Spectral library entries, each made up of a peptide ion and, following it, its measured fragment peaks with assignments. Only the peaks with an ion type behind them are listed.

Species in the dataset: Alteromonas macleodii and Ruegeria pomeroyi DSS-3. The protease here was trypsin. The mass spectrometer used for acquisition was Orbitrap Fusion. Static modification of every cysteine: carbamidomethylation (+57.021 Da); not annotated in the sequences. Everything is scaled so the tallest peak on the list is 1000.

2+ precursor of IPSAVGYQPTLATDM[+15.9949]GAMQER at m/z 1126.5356
(1884.8973 : 112) (b(19)-CH4SO)
(1785.7760 : 254) (y(16)+i)
(1784.7822 : 212) (y(16))
(1720.7946 : 291) (y(16)-CH4SO)
(1564.7004 : 158) (y(14))
(1500.7079 : 209) (y(14)-CH4SO)
(1436.6494 : 1000) (y(13))
(1372.6475 : 967) (y(13)-CH4SO)
(1339.5934 : 57) (y(12))
(1238.5511 : 65) (y(11))
(1061.4642 : 152) (y(20)-NH3(2+))
(1054.4314 : 122) (y(9))
(990.4301 : 80) (y(9)-CH4SO)
(838.3495 : 242) (y(7))
(816.4223 : 257) (b(8))
(774.3566 : 281) (y(7)-CH4SO)
(688.3602 : 73) (b(7))
(660.3680 : 144) (a(7))
(575.2825 : 158) (int(PSAVGY))
(563.2562 : 70) (y(4))
(525.3032 : 51) (b(6))
(468.2792 : 297) (b(5))
(440.2857 : 288) (a(5))
(412.2194 : 82) (int(PSAVG))
(369.2106 : 262) (b(4))
(355.1970 : 539) (int(PSAV))
(351.2006 : 56) (b(4)-H2O)
(349.1494 : 131) (int(GYQ))
(341.2190 : 62) (a(4))
(304.1571 : 38) (y(2))
(298.1757 : 40) (b(3))
(258.1431 : 35) (int(SAV))
(256.1289 : 375) (int(PSA))
(238.1178 : 209) (int(PSA-H2O))
(228.1321 : 43) (int(AVG))
(183.1488 : 62) (a(2))
(175.1183 : 168) (y(1))
Estimated probability: 95%

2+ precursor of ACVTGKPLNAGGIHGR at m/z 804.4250
(1377.7677 : 37) (y(14)+i)
(1376.7656 : 34) (y(14))
(1277.7074 : 128) (y(13))
(1176.6554 : 108) (y(12))
(991.5420 : 1000) (y(10))
(974.5192 : 68) (y(10)-NH3)
(894.4929 : 41) (y(9))
(795.9136 : 28) (precursor-NH3(2+))
(781.4042 : 57) (y(8))
(689.3870 : 16) (y(14)(2+)+i)
(688.8907 : 15) (y(14)(2+))
(667.3697 : 54) (y(7))
(639.3582 : 42) (y(13)(2+))
(596.3222 : 48) (y(6))
(588.8345 : 15) (y(12)(2+))
(560.3215 : 40) (y(11)(2+))
(496.2782 : 42) (y(10)(2+))
(489.2115 : 31) (b(5))
(432.1900 : 75) (b(4))
(414.1806 : 31) (b(4)-H2O)
(369.1989 : 50) (y(3))
(361.1534 : 27) (int(CVT))
(331.1425 : 113) (b(3))
(287.1707 : 128) (int(TGK))
(258.1453 : 15) (int(VTG))
(240.1340 : 122) (int(VTG-H2O))
(232.1399 : 47) (y(2))
(232.0746 : 310) (b(2))
(204.0800 : 52) (a(2))
(201.1226 : 54) (int(VT))
(186.1236 : 130) (int(GK))
(175.1189 : 139) (y(1))
Estimated probability: 99%